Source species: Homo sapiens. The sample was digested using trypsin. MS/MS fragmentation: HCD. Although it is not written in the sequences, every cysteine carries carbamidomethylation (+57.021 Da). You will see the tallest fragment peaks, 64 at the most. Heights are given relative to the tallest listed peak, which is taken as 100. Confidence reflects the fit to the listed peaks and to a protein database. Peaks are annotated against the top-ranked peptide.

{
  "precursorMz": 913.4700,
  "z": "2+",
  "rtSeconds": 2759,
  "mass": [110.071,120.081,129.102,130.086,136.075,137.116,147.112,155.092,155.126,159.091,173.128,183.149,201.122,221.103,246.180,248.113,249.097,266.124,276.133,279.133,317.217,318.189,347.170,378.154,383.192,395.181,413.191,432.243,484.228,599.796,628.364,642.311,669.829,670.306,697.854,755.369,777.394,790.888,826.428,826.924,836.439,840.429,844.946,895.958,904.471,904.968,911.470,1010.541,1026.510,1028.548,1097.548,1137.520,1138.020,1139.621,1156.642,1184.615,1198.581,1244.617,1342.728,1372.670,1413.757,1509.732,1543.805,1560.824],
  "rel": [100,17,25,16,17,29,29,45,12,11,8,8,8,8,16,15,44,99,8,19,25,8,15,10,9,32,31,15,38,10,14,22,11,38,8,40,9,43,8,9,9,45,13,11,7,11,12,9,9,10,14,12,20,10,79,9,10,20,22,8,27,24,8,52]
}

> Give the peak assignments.
147.112 [y1 +K], 246.180 [y2 +V], 317.217 [y3 +A], 432.243 [y4 +D], 628.364 [y6 +PV], 1156.642 [y10], 1342.728 [y11 +W], 1413.757 [y12 +A], 1560.824 [y13 +F], 844.946 [y14^2 +Q], 266.124 [b2 +HQ], 413.191 [b3 +F], 484.228 [b4 +A], 670.306 [b5 +W], 1198.581 [b9], 599.796 [b9^2], 697.854 [b11^2 +PV], 1509.732 [b12 +D], 755.369 [b12^2], 790.888 [b13^2 +A], 840.429 [b14^2 +V], 129.102 [y1-18], 130.086 [y1-17], 1139.621 [y10-17], 1543.805 [y13-17], 836.439 [y14-17^2], 248.113 [b2-18], 249.097 [b2-17], 395.181 [b3-18], 642.311 [a5], 904.471 [p-18^2], 904.968 [p-17^2], 276.133 [internal QF], 347.170 [internal QFA], 383.192 [internal PVDA], 110.071 [imm H], 120.081 [imm F], 159.091 [imm W]

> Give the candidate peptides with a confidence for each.
1) HQFAWPFRQPVDAVK	0.90

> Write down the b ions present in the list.
b2, b3, b4, b5, b9, b11, b12, b13 and b14.

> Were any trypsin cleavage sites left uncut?
The number of missed sites is 1: after R8.

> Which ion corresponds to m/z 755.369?
The signal at m/z 755.369 is annotated b12^2: the first 12 residues (HQFAWPFRQPVD), charge 2+.